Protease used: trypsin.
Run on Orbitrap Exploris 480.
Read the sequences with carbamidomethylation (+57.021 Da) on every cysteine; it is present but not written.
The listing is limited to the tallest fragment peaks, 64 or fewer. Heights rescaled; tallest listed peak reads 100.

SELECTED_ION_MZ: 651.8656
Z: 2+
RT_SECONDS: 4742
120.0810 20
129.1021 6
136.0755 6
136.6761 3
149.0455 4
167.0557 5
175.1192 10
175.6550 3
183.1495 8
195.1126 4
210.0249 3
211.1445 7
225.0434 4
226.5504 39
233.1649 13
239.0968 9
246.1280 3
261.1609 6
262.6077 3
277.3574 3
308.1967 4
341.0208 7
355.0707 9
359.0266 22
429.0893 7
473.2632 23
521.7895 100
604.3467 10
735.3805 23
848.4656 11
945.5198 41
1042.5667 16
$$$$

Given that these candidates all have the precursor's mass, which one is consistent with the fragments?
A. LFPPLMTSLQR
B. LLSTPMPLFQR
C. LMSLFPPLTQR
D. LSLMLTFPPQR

LFPPLMTSLQR, candidate A. Ion types: b and y; matched: 9 for A, 1 for B, 1 for C and 1 for D.

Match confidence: 0.99
Explained peaks: 120.0810 -> F immonium, 175.1192 -> y1, 183.1495 -> internal PL-CO, 195.1126 -> internal PP, 211.1445 -> internal PL, 233.1649 -> a2, 261.1609 -> b2, 308.1967 -> internal PPL, 473.2632 -> y8^2, 521.7895 -> y9^2, 604.3467 -> y5, 735.3805 -> y6, 848.4656 -> y7, 945.5198 -> y8, 1042.5667 -> y9